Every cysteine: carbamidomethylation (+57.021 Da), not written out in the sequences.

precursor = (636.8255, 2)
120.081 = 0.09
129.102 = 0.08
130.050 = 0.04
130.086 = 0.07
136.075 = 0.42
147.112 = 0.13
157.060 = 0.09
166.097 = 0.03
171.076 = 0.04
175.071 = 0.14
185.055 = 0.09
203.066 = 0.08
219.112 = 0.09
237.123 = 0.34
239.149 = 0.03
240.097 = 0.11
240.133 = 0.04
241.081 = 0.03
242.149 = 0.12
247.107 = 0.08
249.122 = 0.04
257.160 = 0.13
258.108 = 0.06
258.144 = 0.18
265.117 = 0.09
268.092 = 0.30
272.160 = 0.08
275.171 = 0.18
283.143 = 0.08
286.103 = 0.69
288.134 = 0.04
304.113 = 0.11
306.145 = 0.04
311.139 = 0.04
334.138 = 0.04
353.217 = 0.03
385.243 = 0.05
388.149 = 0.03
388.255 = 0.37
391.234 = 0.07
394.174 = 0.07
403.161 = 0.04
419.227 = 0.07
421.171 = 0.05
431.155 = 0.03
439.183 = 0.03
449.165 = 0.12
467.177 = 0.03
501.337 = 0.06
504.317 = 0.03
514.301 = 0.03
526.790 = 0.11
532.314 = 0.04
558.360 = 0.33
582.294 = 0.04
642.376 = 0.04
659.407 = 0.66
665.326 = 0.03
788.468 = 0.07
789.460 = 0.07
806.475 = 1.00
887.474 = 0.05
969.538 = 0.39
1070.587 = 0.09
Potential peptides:
* DSTYFTGILQK - confident, 99%
Chemical formula: C58H89N13O19; Calculated monoisotopic mass: 1271.6398 Da; Precursor error: -2.6 ppm; Explained intensity: 82%; Cleavages seen: 9 of 10; Residues the ladder does not order: D1-S2
Peak annotations:
- 120.081: imm. F
- 129.102: y1-H2O
- 130.086: y1-NH3
- 136.075: imm. Y
- 147.112: y1
- 175.071: a2
- 185.055: b2-H2O
- 203.066: b2
- 237.123: internal TY-CO
- 242.149: internal LQ
- 247.107: internal TY-H2O
- 249.122: internal FT
- 257.160: y2-H2O
- 258.144: y2-NH3
- 265.117: internal TY
- 272.160: internal TGI
- 275.171: y2
- 283.143: internal YF-CO
- 286.103: b3-H2O
- 288.134: internal FTG-H2O
- 304.113: b3
- 306.145: internal FTG
- 311.139: internal YF
- 385.243: internal TGIL
- 388.255: y3
- 419.227: internal FTGI
- 439.183: a4
- 449.165: b4-H2O
- 467.177: b4
- 501.337: y4
- 526.790: y9-H2O^2
- 558.360: y5
- 642.376: y6-NH3
- 659.407: y6
- 788.468: y7-H2O
- 806.475: y7
- 969.538: y8
- 1070.587: y9

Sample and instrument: Species: Homo sapiens. Precursor fragmentation: HCD.